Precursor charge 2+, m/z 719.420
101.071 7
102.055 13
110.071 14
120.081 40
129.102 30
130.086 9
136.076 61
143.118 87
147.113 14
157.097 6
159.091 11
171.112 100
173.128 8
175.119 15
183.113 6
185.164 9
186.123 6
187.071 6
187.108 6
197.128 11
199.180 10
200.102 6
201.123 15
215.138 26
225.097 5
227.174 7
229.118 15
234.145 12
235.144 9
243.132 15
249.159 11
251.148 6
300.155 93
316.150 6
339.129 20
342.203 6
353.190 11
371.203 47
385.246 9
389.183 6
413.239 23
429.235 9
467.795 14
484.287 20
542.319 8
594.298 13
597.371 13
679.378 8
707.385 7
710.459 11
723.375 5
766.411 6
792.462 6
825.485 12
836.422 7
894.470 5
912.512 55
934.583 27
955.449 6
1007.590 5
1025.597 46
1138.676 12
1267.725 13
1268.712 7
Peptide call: AVEILSDILLHSK 99%
Mods: none; Chemical formula: C65H112N16O20; Cleavages seen: 11 of 12; Protein match: Mitochondrial processing peptidase (PTTT1_LOCUS9758, A0A8J9S0U3); Position in protein: 127-139; Species: Phaeodactylum tricornutum; Residues the ladder does not order: A1-V2
Peaks accounted for:
m/z 171.11: b2
m/z 300.16: b3
m/z 143.12: a2
m/z 912.51: y8
m/z 371.20: y3
m/z 1025.60: y9
m/z 129.10: y1-H2O
m/z 215.14: EI-CO internal
m/z 413.24: b4
m/z 484.29: y4
m/z 243.13: EI internal
m/z 229.12: VE internal
m/z 201.12: LS internal
m/z 110.07: immonium H
m/z 147.11: y1
m/z 102.06: immonium E
m/z 597.37: y5
m/z 1267.73: y11
m/z 825.49: y7
m/z 234.15: y2
m/z 1138.68: y10
m/z 353.19: y3-H2O
m/z 710.46: y6
m/z 199.18: IL-CO internal
m/z 130.09: y1-NH3
m/z 429.24: ILSD internal
m/z 385.25: a4
m/z 173.13: LS-CO internal
m/z 227.17: IL internal
m/z 316.15: LSD internal
m/z 183.11: LS-H2O internal
m/z 251.15: LH internal
m/z 342.20: VEI internal
m/z 225.10: HS internal
m/z 1007.59: y9-H2O

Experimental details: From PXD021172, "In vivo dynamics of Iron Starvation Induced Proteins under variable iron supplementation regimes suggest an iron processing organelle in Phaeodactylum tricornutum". Organism(s): Phaeodactylum tricornutum. Experimental condition: material: cells. The peptides result from digestion with trypsin. Run on Q Exactive Plus.